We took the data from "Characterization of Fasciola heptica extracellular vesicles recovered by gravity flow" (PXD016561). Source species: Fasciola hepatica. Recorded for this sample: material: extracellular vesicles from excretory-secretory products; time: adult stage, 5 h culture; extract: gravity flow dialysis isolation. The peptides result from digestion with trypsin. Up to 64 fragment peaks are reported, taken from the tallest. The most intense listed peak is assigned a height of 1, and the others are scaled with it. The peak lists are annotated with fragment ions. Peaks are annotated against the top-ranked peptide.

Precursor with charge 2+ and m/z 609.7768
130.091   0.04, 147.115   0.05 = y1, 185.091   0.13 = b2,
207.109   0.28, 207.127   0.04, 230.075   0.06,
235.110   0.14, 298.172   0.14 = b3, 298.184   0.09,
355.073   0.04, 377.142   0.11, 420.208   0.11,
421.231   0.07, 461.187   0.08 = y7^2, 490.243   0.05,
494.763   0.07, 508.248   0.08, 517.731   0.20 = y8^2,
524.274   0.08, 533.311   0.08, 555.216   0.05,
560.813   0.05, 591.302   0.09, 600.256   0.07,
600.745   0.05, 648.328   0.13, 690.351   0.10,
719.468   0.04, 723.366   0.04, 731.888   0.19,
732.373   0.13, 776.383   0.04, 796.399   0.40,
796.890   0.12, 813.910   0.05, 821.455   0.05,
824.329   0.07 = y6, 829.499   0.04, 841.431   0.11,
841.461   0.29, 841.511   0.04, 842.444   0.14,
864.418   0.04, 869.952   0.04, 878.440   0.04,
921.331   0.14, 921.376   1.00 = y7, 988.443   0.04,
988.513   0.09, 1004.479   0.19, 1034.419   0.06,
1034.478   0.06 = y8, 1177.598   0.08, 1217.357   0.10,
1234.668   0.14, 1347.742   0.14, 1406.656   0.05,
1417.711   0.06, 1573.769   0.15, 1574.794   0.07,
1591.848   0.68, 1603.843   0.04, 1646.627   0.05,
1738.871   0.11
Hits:
1. SPLPSDEWC[Carbamidomethyl]K (90%)
Formula: C53H79N13O18S | Precursor mass error: +0.3 ppm | Intensity explained: 23% | Cleavages seen: 4 of 9 | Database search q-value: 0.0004 | Protein match: Uncharacterized protein (D915_006241, A0A4E0RP78) | Residues: 59-68 | Order not fixed by the main ion series: S1-P2, S5-C9